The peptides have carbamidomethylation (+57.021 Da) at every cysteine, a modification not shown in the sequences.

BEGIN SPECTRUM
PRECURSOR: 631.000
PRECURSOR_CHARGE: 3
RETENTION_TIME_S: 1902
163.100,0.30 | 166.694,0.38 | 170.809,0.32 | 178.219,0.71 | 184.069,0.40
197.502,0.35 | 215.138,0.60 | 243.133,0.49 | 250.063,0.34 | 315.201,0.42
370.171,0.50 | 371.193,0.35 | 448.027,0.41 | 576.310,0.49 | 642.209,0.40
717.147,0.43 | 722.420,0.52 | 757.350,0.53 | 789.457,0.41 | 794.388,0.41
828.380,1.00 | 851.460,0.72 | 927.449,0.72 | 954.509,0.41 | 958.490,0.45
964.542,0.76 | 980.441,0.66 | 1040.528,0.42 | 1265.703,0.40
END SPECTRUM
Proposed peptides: none found

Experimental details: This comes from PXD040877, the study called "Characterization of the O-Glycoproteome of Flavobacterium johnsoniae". The material is from Flavobacterium johnsoniae UW101. Sample conditions: strain: UW101; extract: SDS-PAGE gel bands, trypsin digest. Protein cleavage by trypsin. Analysis was carried out on Orbitrap Fusion Lumos.